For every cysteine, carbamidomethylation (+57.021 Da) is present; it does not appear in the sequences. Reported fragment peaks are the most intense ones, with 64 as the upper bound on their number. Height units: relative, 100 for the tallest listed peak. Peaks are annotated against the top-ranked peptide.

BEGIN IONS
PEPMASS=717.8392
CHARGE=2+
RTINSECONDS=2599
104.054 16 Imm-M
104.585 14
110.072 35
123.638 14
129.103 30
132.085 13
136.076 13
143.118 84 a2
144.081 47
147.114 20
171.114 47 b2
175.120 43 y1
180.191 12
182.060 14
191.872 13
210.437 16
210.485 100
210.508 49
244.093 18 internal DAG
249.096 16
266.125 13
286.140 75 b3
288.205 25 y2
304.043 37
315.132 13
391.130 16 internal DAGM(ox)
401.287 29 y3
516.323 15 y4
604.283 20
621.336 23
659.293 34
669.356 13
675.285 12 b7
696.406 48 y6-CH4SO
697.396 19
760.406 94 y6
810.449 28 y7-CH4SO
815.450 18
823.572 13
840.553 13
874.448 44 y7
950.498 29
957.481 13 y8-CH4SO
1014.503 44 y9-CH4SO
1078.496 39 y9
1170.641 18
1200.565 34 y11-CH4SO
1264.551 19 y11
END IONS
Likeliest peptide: AVDAGM(ox)NPM(ox)DLLR
ID confidence: confident, 99%
Theoretical neutral mass: 1433.6643 Da
Matched intensity: 53%
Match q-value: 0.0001

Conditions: Organism(s): Toxoplasma gondii. Digestion: trypsin. Instrument for these spectra: Q Exactive HF.